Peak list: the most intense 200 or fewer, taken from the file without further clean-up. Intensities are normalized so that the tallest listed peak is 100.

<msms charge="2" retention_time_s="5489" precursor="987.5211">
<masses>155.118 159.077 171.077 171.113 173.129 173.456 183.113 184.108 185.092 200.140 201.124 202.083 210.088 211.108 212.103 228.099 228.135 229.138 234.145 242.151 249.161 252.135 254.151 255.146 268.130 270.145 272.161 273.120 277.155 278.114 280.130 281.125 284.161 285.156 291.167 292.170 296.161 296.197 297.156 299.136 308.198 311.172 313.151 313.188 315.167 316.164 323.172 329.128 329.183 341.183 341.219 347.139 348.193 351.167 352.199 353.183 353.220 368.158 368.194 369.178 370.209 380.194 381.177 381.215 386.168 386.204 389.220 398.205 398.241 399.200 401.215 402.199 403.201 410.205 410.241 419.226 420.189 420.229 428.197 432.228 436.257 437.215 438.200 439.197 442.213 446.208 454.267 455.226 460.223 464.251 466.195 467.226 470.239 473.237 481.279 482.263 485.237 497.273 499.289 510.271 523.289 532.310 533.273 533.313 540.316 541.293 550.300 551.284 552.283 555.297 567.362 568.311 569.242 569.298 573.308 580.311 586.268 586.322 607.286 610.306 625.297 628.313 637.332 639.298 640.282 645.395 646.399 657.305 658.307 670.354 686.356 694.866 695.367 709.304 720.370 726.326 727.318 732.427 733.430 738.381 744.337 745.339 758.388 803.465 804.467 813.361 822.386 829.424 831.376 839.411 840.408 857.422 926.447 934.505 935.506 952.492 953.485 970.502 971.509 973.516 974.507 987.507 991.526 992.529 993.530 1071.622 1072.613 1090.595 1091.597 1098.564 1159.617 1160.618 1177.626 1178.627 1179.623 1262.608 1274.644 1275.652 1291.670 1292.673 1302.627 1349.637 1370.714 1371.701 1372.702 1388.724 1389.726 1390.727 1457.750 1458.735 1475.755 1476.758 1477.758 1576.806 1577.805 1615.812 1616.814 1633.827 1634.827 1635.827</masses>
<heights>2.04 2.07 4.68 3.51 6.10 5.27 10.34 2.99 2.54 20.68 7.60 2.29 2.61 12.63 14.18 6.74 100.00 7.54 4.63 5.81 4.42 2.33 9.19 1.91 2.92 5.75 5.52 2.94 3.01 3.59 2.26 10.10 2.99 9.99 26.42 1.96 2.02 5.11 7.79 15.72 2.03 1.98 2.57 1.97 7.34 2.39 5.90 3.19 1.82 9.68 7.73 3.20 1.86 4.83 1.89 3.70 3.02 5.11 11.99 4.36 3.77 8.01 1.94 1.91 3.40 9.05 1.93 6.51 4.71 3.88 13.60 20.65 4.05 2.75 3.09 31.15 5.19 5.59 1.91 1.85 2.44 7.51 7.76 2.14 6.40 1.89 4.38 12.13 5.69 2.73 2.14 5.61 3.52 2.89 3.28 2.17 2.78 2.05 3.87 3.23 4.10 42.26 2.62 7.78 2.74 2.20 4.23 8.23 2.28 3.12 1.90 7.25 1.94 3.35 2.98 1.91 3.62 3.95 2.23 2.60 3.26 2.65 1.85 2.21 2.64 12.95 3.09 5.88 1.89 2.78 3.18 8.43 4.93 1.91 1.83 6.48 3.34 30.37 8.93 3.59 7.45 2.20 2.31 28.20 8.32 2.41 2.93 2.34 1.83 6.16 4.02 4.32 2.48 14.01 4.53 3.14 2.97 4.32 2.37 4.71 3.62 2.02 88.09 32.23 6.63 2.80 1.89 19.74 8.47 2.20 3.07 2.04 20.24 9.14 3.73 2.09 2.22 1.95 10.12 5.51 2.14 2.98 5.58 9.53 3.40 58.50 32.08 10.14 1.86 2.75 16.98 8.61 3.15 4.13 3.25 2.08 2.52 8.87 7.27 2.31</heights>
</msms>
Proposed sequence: INIGTSPNSVGMASIIQGSK
Certainty: near certain
Close rivals: none in contention
Chemical formula: C83H144N24O29S | Precursor mass error: +1.3 ppm | Share of listed intensity explained: 73% | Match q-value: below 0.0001 | From protein: Autotransporter beta-domain protein (HMPREF0397_1159, D5RD74) | Residues: 690-709 | Species: Fusobacterium nucleatum | Neutral mass: 1973.028 Da
Interpreted peaks: [(234.145, "y2+"), (291.167, "y3+"), (419.226, "y4+"), (532.310, "y5+"), (645.395, "y6+"), (732.427, "y7+"), (803.465, "y8+"), (934.505, "y9+"), (991.526, "y10+"), (1090.595, "y11+"), (1177.626, "y12+"), (1291.670, "y13+"), (1388.724, "y14+"), (694.866, "y14++"), (1475.755, "y15+"), (738.381, "y15++"), (1576.806, "y16+"), (1633.827, "y17+"), (228.135, "b2+"), (341.219, "b3+"), (398.241, "b4+"), (499.289, "b5+"), (586.322, "b6+"), (401.215, "y4-H2O+"), (402.199, "y4-NH3+"), (973.516, "y10-H2O+"), (974.507, "y10-NH3+"), (1159.617, "y12-H2O+"), (580.311, "y12-H2O++"), (1274.644, "y13-NH3+"), (637.332, "y13-H2O++"), (1370.714, "y14-H2O+"), (1371.701, "y14-NH3+"), (686.356, "y14-NH3++"), (1457.750, "y15-H2O+"), (1458.735, "y15-NH3+"), (1615.812, "y17-H2O+"), (211.108, "b2-NH3+"), (381.215, "b4-NH3+"), (481.279, "b5-H2O+"), (482.263, "b5-NH3+"), (568.311, "b6-H2O+"), (569.298, "b6-NH3+"), (200.140, "a2+"), (159.077, "GT internal"), (171.113, "IG internal"), (173.129, "SI-CO internal"), (183.113, "SI-H2O internal"), (184.108, "PN-CO internal"), (185.092, "SP internal"), (201.124, "SI internal"), (202.083, "NS internal"), (212.103, "PN internal"), (242.151, "IQ internal"), (254.151, "IGT-H2O internal"), (272.161, "IGT internal"), (273.120, "QGS internal"), (281.125, "SPN-H2O internal"), (285.156, "NIG internal"), (299.136, "SPN internal"), (347.139, "GMAS internal"), (386.168, "SPNS internal"), (386.204, "NIGT internal"), (398.205, "PNSV internal"), (403.201, "MASI internal"), (455.226, "PNSVG internal"), (586.268, "PNSVGM internal"), (229.138, "b2+ isotope"), (292.170, "y3+ isotope"), (420.229, "y4+ isotope"), (533.313, "y5+ isotope"), (646.399, "y6+ isotope"), (695.367, "y14++ isotope"), (733.430, "y7+ isotope"), (804.467, "y8+ isotope"), (935.506, "y9+ isotope"), (992.529, "y10+ isotope"), (993.530, "y10+ 2nd isotope"), (1091.597, "y11+ isotope"), (1160.618, "y12-H2O+ isotope"), (1178.627, "y12+ isotope"), (1179.623, "y12+ 2nd isotope"), (1275.652, "y13-NH3+ isotope"), (1292.673, "y13+ isotope"), (1372.702, "y14-NH3+ isotope"), (1389.726, "y14+ isotope"), (1390.727, "y14+ 2nd isotope"), (1476.758, "y15+ isotope"), (1477.758, "y15+ 2nd isotope"), (1577.805, "y16+ isotope"), (1616.814, "y17-H2O+ isotope"), (1634.827, "y17+ isotope"), (1635.827, "y17+ 2nd isotope")]

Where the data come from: Organism of origin: Fusobacterium nucleatum subsp. nucleatum ATCC 23726. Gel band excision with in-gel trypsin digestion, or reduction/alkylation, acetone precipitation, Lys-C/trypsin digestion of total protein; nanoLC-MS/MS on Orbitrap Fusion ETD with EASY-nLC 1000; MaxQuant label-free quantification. Enzyme: trypsin. Mass spectrometer: Orbitrap Fusion. Fragmentation method: HCD.